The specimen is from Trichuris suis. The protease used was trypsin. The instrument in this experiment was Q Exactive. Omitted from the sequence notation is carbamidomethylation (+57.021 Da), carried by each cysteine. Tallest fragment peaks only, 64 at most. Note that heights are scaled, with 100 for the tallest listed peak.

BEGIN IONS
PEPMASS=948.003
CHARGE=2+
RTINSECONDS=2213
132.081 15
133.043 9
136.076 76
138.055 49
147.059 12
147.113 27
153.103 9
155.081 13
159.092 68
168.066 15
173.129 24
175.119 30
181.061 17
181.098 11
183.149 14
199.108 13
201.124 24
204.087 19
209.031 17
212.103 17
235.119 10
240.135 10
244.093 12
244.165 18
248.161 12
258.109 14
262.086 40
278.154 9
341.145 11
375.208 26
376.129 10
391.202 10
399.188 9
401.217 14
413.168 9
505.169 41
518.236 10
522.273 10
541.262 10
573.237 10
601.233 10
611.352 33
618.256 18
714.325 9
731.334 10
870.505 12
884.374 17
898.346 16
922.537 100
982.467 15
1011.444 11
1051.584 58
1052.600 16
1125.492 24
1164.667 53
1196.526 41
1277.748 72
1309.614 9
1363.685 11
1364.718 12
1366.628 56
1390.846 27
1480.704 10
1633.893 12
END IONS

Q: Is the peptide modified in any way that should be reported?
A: Yes, this peptide carries oxidation on M2.

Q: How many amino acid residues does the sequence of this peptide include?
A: Peptide length = 16 residues.

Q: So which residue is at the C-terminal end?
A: Arginine, written R.

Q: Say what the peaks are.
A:
y(1) 175.119
y(3) 401.217
y(5) 611.352
y(8) 922.537
y(9) 1051.584
y(10) 1164.667
y(11) 1277.748
y(12) 1390.846
b(2) 262.086
b(3) 376.129
b(4) 505.169
b(5) 618.256
b(6) 731.334
b(5)-NH3 601.233
b(12)-H2O 1363.685

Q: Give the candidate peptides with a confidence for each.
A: NM(ox)NEILIEPTLPLPER (confidence 99%)

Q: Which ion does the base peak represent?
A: The peak at m/z 922.537 is assigned to y(8), which represents the last 8 residues (PTLPLPER), charge 1+.

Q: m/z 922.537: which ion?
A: Ion y(8) is the peak at m/z 922.537: the last 8 residues (PTLPLPER), charge 1+.

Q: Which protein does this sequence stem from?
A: SMB domain-containing protein (M513_00498, A0A085MNK9), residues 207 to 222 (other genes whose proteins hold it: 1).

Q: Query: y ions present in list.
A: y1, y3, y5, y8, y9, y10, y11 and y12.